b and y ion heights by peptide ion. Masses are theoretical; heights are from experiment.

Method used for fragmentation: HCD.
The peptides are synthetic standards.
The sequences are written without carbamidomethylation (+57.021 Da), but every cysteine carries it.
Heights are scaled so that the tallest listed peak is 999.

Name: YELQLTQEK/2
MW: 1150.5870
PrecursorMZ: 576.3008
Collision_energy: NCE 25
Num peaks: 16
147.1128 40 y1
276.1554 50 y2
293.1132 999 b2
404.2140 60 y3
406.1973 160 b3
430.2478 220 y7(2+)
494.7691 10 y8(2+)
505.2617 290 y4
534.2559 100 b4
618.3457 380 y5
647.3399 50 b5
746.4043 390 y6
748.3876 20 b6
859.4883 929 y7
988.5309 120 y8
1005.4888 10 b8

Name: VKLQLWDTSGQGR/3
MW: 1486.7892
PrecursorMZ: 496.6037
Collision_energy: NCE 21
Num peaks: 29
175.1190 20 y1
209.1139 30 y4(2+)
228.1707 190 b2
232.1404 90 y2
252.6299 180 y5(2+)
291.7023 30 b5(2+)
303.1537 290 y6(2+)
341.2547 40 b3
360.1990 110 y3
360.6672 90 y7(2+)
384.7420 240 b6(2+)
417.2205 919 y4
442.2554 260 b7(2+)
453.7068 180 y8(2+)
492.7793 400 b8(2+)
504.2525 999 y5
510.2489 140 y9(2+)
536.2953 70 b9(2+)
582.3973 330 b5
605.3002 599 y6
630.8202 110 y11(2+)
657.3461 40 b12(2+)
694.8677 100 y12(2+)
720.3271 629 y7
768.4767 160 b6
883.5036 310 b7
906.4064 40 y8
984.5513 80 b8
1019.4905 20 y9

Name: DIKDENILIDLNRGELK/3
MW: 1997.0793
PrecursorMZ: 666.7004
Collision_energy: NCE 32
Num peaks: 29
147.1128 290 y1
229.1183 100 b2
260.1969 420 y2
357.2133 30 b3
358.1665 10 b6(2+)
414.7085 40 b7(2+)
415.2481 160 y7(2+)
446.2609 50 y4
471.2505 10 b8(2+)
472.7616 40 y8(2+)
529.3036 130 y9(2+)
585.8457 190 y10(2+)
642.3877 70 y11(2+)
699.4092 140 y12(2+)
715.3257 310 b6
716.4050 110 y6
763.9305 230 y13(2+)
821.4440 999 y14(2+)
828.4098 320 b7
869.9521 150 b15(2+)
885.4915 719 y15(2+)
926.4942 100 b16(2+)
941.4938 160 b8
944.5160 679 y8
1054.5779 20 b9
1057.6000 589 y9
1169.6049 20 b10
1170.6841 290 y10
1283.7682 10 y11

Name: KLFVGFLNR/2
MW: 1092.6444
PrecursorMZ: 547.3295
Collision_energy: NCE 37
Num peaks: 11
175.1190 228 y1
242.1863 128 b2
289.1619 57 y2
389.2547 100 b3
402.2459 57 y3
488.3231 29 b4
549.3143 86 y4
606.3358 685 y5
705.4042 485 y6
852.4727 999 y7
965.5567 428 y8

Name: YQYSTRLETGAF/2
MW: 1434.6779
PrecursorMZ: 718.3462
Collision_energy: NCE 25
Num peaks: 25
166.0863 210 y1
237.1234 100 y2
292.1292 659 b2
294.1448 30 y3
395.1925 80 y4
400.1903 10 b6(2+)
455.1925 90 b3
521.2536 30 b8(2+)
542.2245 10 b4
571.7775 40 b9(2+)
600.2882 90 b10(2+)
635.8068 130 b11(2+)
636.8146 20 y11(2+)
637.3192 30 y6
793.4203 40 y7
799.3734 50 b6
894.4680 70 y8
912.4574 50 b7
981.5000 300 y9
1041.5000 200 b8
1142.5476 110 b9
1144.5634 999 y10
1199.5691 100 b10
1270.6062 130 b11
1272.6219 20 y11

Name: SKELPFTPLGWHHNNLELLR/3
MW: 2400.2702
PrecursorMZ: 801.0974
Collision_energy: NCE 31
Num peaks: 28
175.1190 120 y1
216.1343 300 b2
288.2030 20 y2
345.1768 320 b3
401.2871 60 y3
458.2609 280 b4
504.7829 70 y8(2+)
530.3297 40 y4
573.3123 70 y9(2+)
643.4138 10 y5
666.3520 10 y10(2+)
694.8627 70 y11(2+)
751.4048 20 y12(2+)
757.4567 50 y6
799.9312 599 y13(2+)
850.4550 170 y14(2+)
871.4996 140 y7
923.9892 90 y15(2+)
936.4812 50 b16(2+)
972.5156 999 y16(2+)
1008.5585 230 y8
1029.0576 80 y17(2+)
1057.5446 10 b18(2+)
1093.5789 100 y18(2+)
1145.6174 150 y9
1331.6968 30 y10
1388.7181 50 y11
1598.8550 70 y13

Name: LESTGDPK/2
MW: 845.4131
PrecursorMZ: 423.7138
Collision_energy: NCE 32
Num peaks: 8
147.1128 110 y1
243.1339 170 b2
244.1656 999 y2
330.1660 20 b3
416.2140 20 y4
517.2617 30 y5
604.2937 260 y6
733.3363 80 y7

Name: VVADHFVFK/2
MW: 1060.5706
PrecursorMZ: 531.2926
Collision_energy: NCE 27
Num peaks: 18
147.1128 90 y1
199.1441 350 b2
270.1812 40 b3
294.1812 100 y2
339.1921 30 y5(2+)
385.2082 20 b4
393.2496 30 y3
396.7056 20 y6(2+)
432.2242 330 y7(2+)
481.7584 390 y8(2+)
540.3181 60 y4
669.3355 70 b6
677.3770 140 y5
768.4039 100 b7
792.4039 130 y6
863.4410 999 y7
915.4723 60 b8
962.5094 100 y8

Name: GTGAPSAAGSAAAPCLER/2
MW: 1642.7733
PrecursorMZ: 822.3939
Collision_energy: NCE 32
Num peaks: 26
159.0764 40 b2
175.1190 120 y1
216.0979 70 b3
287.1350 170 b4
304.1616 30 y2
384.1878 100 b5
417.2456 20 y3
471.2198 50 b6
516.2505 20 y10(2+)
542.2569 90 b7
577.2762 50 y4
613.2940 50 b8
670.3155 100 b9
674.3290 609 y5
679.3301 450 y14(2+)
745.3661 350 y6
816.4033 390 y7
887.4404 300 y8
970.4589 20 b13
974.4724 300 y9
1031.4939 999 y10
1102.5310 829 y11
1173.5681 300 y12
1260.6001 290 y13
1340.6263 20 b16
1357.6528 919 y14

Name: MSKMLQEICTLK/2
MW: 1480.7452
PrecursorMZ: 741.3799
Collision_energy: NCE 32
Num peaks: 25
147.1128 519 y1
219.0798 130 b2
260.1969 230 y2
347.1747 440 b3
361.2445 240 y3
424.7039 20 b7(2+)
478.2152 649 b4
481.2459 30 b8(2+)
521.2752 589 y4
591.2993 240 b5
632.3436 689 y10(2+)
634.3593 370 y5
675.8596 350 y11(2+)
719.3578 90 b6
763.4019 460 y6
848.4005 120 b7
891.4604 699 y7
961.4846 90 b8
1004.5445 999 y8
1121.5151 30 b9
1135.5850 929 y9
1222.5629 60 b10
1263.6799 100 y10
1335.6470 20 b11
1350.7119 60 y11

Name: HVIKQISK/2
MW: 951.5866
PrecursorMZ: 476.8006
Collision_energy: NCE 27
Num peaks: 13
147.1128 263 y1
234.1448 274 y2
237.1346 768 b2
350.2187 110 b3
403.7478 55 b7(2+)
408.2711 77 y7(2+)
475.2875 88 y4
603.3824 154 y5
606.3722 77 b5
716.4665 999 y6
719.4563 154 b6
806.4883 99 b7
815.5349 307 y7

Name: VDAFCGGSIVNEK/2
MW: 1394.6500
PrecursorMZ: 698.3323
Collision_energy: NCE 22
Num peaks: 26
147.1128 110 y1
215.1026 450 b2
276.1554 140 y2
286.1397 949 b3
390.1983 549 y3
433.2082 350 b4
482.2318 290 y9(2+)
489.2667 280 y4
555.7661 460 y10(2+)
591.2846 470 y11(2+)
593.2388 220 b5
602.3508 110 y5
648.7981 120 y12(2+)
650.2603 60 b6
707.2817 40 b7
746.4043 220 y7
794.3138 30 b8
803.4258 979 y8
907.3978 60 b9
963.4564 999 y9
1006.4662 90 b10
1110.5248 250 y10
1120.5092 30 b11
1181.5619 130 y11
1249.5518 30 b12
1296.5889 50 y12

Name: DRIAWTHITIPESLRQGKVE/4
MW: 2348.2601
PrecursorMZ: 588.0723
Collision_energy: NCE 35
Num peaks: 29
148.0604 652 y1
247.1288 245 y2
272.1353 20 b2
440.7249 877 b7(2+)
456.2565 61 b4
458.7642 102 y8(2+)
497.2669 306 b8(2+)
523.2855 20 y9(2+)
536.3019 143 y14(3+)
547.7907 428 b9(2+)
560.3038 41 y5
569.9844 20 y15(3+)
571.8118 999 y10(2+)
604.3328 143 b10(2+)
628.3539 122 y11(2+)
642.3358 102 b5
659.0218 41 b17(3+)
678.8777 163 y12(2+)
693.3846 20 y18(3+)
701.7201 82 b18(3+)
716.4050 41 y6
717.3804 41 b12(2+)
734.7429 61 b19(3+)
735.4197 143 y13(2+)
743.3835 367 b6
880.4424 122 b7
916.5211 41 y8
1045.5636 20 y9
1142.6165 143 y10

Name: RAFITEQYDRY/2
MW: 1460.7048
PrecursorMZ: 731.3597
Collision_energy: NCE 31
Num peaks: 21
182.0812 90 y1
228.1455 50 b2
338.1823 999 y2
375.2139 50 b3
437.1905 30 y6(2+)
453.2092 40 y3
488.2980 150 b4
505.2587 20 b8(2+)
589.3456 110 b5
616.2725 40 y4
640.8228 480 b10(2+)
718.3882 390 b6
744.3311 250 y5
846.4468 240 b7
873.3737 50 y6
974.4214 150 y7
1009.5101 90 b8
1087.5055 60 y8
1124.5371 619 b9
1234.5739 120 y9
1305.6110 160 y10